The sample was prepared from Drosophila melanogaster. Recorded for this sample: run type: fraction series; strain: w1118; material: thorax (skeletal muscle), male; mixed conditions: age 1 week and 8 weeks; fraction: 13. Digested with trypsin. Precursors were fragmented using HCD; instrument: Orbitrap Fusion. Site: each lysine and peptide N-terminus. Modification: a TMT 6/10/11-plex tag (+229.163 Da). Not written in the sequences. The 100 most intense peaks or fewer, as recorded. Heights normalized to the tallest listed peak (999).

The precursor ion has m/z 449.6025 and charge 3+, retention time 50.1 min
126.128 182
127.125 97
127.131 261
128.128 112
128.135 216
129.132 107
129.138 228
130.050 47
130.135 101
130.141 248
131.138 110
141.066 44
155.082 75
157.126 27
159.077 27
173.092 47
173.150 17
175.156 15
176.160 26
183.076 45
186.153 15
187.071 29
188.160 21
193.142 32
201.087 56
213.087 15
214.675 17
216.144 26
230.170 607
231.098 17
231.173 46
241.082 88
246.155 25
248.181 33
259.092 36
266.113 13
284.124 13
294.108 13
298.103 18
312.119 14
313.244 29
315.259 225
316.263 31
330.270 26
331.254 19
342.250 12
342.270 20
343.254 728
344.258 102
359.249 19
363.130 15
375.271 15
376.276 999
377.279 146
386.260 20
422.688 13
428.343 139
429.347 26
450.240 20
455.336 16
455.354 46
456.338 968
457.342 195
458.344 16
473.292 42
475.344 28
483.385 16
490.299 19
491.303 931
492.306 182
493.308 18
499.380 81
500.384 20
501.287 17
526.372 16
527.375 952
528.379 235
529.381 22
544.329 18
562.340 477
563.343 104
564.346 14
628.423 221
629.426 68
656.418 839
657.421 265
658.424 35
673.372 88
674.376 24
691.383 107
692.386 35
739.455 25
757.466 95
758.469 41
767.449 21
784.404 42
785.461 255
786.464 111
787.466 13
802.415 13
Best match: LIAEEADK (0.99)
Monoisotopic mass: 1345.7859 Da
Mass error: -0.2 ppm
Bonds covered: 7 of 7
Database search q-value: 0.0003
Residues whose order the peaks leave open: none
Fragment matches:
* 376.276 = y1
* 456.338 = b2
* 527.375 = b3
* 491.303 = y2
* 656.418 = b4
* 343.254 = b1
* 230.170 = whole tag
* 562.340 = y3
* 657.421 = b4 isotope
* 127.131 = reporter ion
* 785.461 = b5
* 130.141 = reporter ion
* 528.379 = b3 isotope
* 129.138 = reporter ion
* 315.259 = a1
* 628.423 = a4
* 128.135 = reporter ion
* 457.342 = b2 isotope
* 126.128 = reporter ion
* 492.306 = y2 isotope
* 377.279 = y1 isotope
* 428.343 = a2
* 128.128 = reporter ion
* 786.464 = b5 isotope
* 131.138 = reporter ion
* 691.383 = y4
* 129.132 = reporter ion
* 563.343 = y3 isotope
* 344.258 = b1 isotope
* 130.135 = reporter ion
* 127.125 = reporter ion
* 757.466 = a5
* 673.372 = y4-H2O
* 241.082 = internal EE-H2O
* 499.380 = a3
* 629.426 = a4 isotope
* 201.087 = internal AE
* 173.092 = internal AE-CO
* 231.173 = whole tag isotope
* 183.076 = internal AE-H2O
* 473.292 = y2-H2O
* 758.469 = a5 isotope
* 259.092 = internal EE
* 692.386 = y4 isotope
* 658.424 = b4 2nd isotope
* 316.263 = a1 isotope
* 187.071 = internal AD
* 159.077 = internal AD-CO
* 429.347 = a2 isotope
* 246.155 = y2 2+
* 674.376 = y4-H2O isotope
* 529.381 = b3 2nd isotope
* 767.449 = b5-H2O
* 500.384 = a3 isotope
* 359.249 = y1-NH3
* 544.329 = y3-H2O
* 493.308 = y2 2nd isotope
* 231.098 = internal EE-CO
* 458.344 = b2 2nd isotope
* 564.346 = y3 2nd isotope
* 787.466 = b5 2nd isotope
* 802.415 = y5-H2O